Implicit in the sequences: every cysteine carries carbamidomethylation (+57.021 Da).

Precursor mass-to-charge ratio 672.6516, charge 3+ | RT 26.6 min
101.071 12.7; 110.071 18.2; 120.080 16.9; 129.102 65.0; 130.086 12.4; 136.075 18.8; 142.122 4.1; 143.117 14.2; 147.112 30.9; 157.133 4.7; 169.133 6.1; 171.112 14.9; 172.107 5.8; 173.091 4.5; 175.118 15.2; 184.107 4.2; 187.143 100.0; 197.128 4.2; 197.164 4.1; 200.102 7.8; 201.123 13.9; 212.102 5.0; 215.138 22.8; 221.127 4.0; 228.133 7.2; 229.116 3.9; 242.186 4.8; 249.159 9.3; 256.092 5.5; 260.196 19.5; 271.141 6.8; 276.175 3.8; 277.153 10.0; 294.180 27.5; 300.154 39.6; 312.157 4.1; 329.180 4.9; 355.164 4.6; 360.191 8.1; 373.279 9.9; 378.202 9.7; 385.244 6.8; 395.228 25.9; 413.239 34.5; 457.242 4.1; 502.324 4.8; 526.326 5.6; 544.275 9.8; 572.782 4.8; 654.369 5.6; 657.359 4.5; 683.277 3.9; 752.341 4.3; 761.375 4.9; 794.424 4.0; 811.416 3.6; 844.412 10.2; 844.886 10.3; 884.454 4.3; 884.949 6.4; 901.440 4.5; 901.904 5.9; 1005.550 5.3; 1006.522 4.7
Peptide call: TINPSSHCNPNHLSYFK
Certainty: secure
PTMs: only the fixed ones | Calculated monoisotopic mass: 2014.9319 Da | Precursor mass error: +0.5 ppm | From protein: E3 ubiquitin-protein ligase HUWE1 (HUWE1, Q7Z6Z7) | Protein's organism: Homo sapiens | Observed mass: 2014.933 Da | Residues whose order the peaks leave open: T1-I2, P4-S5, S6-N11
Peak assignments:
* 187.143 = a2
* 129.102 = y1-H2O
* 147.112 = y1
* 294.180 = y2
* 215.138 = b2
* 136.075 = imm Y
* 110.071 = imm H
* 120.080 = imm F
* 130.086 = y1-NH3
* 277.153 = y2-NH3
* 544.275 = y4
* 329.180 = b3
* 657.359 = y5
* 752.341 = y12^2+
* 197.128 = b2-H2O
* 457.242 = y3
* 312.157 = b3-NH3
* 794.424 = y6

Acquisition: The sample material stems from Homo sapiens. Sample conditions: run type: fraction series; strain: MHCC97H; material: cells; health: hepatocellular carcinoma; method: Q Exactive, data-dependent LC-MS/MS. The experiment used HCD for fragmentation.